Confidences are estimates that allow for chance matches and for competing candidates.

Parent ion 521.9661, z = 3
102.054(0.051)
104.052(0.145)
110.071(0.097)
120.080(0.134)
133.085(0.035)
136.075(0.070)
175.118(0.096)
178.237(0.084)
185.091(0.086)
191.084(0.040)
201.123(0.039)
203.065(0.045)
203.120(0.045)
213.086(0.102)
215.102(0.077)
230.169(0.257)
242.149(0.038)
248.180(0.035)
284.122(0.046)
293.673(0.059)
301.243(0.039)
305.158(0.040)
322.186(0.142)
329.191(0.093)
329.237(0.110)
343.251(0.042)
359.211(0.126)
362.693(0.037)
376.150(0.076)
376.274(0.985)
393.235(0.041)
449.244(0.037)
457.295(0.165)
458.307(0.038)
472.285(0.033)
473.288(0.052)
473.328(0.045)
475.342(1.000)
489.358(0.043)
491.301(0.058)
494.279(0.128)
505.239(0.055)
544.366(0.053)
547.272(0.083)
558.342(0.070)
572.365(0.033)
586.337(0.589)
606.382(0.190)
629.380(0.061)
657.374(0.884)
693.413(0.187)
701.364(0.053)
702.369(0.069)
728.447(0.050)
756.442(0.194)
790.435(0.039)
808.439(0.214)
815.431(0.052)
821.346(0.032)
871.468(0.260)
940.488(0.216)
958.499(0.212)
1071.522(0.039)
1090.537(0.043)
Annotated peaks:
102.054 → imm E
104.052 → imm M
203.065 → int DS
215.102 → int VD
230.169 → whole tag
301.243 → a1
329.237 → b1
376.274 → y1
457.295 → b2
475.342 → y2
558.342 → a3
586.337 → b3
606.382 → y3
629.380 → a4
657.374 → b4
693.413 → y4
728.447 → a5
756.442 → b5
790.435 → y5-H2O
808.439 → y5
871.468 → b6
940.488 → b7-H2O
958.499 → b7
1071.522 → b8-H2O
Suggested sequence: (tmt)-VQEAVDSMVK(tmt) (confident)
Modifications: a TMT 6/10/11-plex tag on the N-terminus and a TMT 6/10/11-plex tag on K10; Chemical formula: C62[13C]8H120N14[15N]2O21S; Calculated mass: 1562.8744 Da; Precursor mass error: +1.3 ppm; Backbone bonds with an ion: 9 of 9; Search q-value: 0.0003; Protein: Protein FAM136A (FAM136A, A0ABI7X973); Residues: 9-18; Organism: Felis catus; Order taken from the database: none

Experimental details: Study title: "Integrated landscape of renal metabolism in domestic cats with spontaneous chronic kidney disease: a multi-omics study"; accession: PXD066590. The sample material stems from Felis catus. Peptides were produced with trypsin as the protease. Tandem mass spectra were obtained on Orbitrap Fusion Lumos.